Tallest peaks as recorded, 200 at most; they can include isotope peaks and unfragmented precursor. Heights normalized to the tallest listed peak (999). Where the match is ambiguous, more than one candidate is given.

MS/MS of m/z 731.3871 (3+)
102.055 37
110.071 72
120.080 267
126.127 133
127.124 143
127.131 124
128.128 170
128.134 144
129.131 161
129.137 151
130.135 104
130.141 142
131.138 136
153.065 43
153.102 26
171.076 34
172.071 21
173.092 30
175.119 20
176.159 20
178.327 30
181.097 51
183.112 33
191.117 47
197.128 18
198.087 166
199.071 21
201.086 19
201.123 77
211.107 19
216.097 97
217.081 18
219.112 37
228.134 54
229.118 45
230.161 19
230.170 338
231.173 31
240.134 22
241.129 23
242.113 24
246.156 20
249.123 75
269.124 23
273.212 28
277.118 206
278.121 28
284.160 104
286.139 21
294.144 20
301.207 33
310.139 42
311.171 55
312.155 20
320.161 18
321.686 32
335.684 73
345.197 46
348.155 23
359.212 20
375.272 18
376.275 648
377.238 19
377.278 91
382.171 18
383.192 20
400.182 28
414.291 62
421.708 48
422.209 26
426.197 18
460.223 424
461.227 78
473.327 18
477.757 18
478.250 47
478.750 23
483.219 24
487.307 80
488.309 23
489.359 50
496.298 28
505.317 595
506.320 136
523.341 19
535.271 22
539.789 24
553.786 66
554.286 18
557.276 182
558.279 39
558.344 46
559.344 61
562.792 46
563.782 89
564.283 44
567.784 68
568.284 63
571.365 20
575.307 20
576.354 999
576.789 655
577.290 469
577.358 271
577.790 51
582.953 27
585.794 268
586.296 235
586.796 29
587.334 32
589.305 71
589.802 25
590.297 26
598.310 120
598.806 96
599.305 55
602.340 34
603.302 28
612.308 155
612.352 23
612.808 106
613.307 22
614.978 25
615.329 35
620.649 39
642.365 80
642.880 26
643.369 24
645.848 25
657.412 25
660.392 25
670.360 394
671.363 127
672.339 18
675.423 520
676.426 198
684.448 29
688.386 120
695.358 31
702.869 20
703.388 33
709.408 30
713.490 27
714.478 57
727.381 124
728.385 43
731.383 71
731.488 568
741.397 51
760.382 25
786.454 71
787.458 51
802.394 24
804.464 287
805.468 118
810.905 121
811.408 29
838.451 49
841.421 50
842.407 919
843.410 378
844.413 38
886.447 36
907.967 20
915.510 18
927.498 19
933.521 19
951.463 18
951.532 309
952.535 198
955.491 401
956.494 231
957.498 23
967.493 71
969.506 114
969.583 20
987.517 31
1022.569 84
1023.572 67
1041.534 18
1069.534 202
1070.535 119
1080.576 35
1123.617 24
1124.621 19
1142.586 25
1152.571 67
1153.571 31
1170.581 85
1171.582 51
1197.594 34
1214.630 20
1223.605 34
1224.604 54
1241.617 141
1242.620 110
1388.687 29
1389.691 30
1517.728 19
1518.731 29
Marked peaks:
- y3, 576.35
- b6, 842.41
- y1, 376.28
- y2, 505.32
- y4, 675.42
- b2, 460.22
- b7, 955.49
- b4, 670.36
- b6 13C, 843.41
- intact tag, 230.17
- y6, 951.53
- y5, 804.46
- y3 13C, 577.36
- immonium F, 120.08
- b7 13C, 956.49
- int FE, 277.12
- b8, 1069.53
- y4 13C, 676.43
- y6 13C, 952.54
- b3, 557.28
- tag reporter, 128.13
- int NT-H2O, 198.09
- tag reporter, 129.13
- tag reporter, 129.14
- tag reporter, 128.13
- tag reporter, 127.12
- tag reporter, 130.14
- b10, 1241.62
- y2 13C, 506.32
- tag reporter, 131.14
- tag reporter, 126.13
- b4 13C, 671.36
- tag reporter, 127.13
- b5, 727.38
- b8 13C, 1070.54
- y5 13C, 805.47
- b10 13C, 1242.62
- tag reporter, 130.14
- int NT, 216.10
- y1 13C, 377.28
- b9, 1170.58
- y7, 1022.57
- y2-H2O, 487.31
- a4, 642.37
- b2 13C, 461.23
- int N(deam)L-CO, 201.12
- int FE-CO, 249.12
- precursor 3+, 731.38
- y5-H2O, 786.45
- b9-H2O, 1152.57
- y7 13C, 1023.57
- int LN, 228.13
- b9 13C, 1171.58
- y5-H2O 13C, 787.46
- int AF-CO, 191.12
- y3-H2O, 558.34
- b1, 345.20
- int N(deam)L, 229.12
- b5 13C, 728.39
- b3 13C, 558.28
- b6 13C2, 844.41
- int AF, 219.11
- immonium E, 102.06
- b10-H2O, 1223.61
- b9-H2O 13C, 1153.57
- intact tag 13C, 231.17
- b11 13C, 1389.69
- int TA, 173.09
- b12 13C, 1518.73
- b11, 1388.69
- int GN(deam)LN, 400.18
- int FE 13C, 278.12
- y4-H2O, 657.41
- a9, 1142.59
- a4 13C, 643.37
- y8, 1123.62
- int AFE, 348.16
- b7 13C2, 957.50
- y2-H2O 13C, 488.31
- int IGN(deam), 286.14
- int DPIG, 383.19
- int AE, 201.09
- y8 13C, 1124.62
- a7, 927.50
- b12, 1517.73
- y6-H2O, 933.52
- int TAF, 320.16
- a8, 1041.53
Rank 1: (tmt)-DDPIGN(deam)LNTAFEVAEK(tmt) (0.99)
Precursor error: -0.9 ppm; Cleavages seen: 15 of 15; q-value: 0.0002; Protein match: Alpha-actinin-3 (Actn3, O88990); Order not fixed by the main ion series: none

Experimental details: The sample comes from Mus musculus. The sample: strain: C57BL/6J; material: quadriceps muscle; extract: TiO2 phosphopeptide enrichment (acetyl-lysine flow-through); sex: female; mixed groups: young, aged, aged + Corylin, pooled reference. Proteins were digested with trypsin. The instrument used was Orbitrap Fusion Lumos.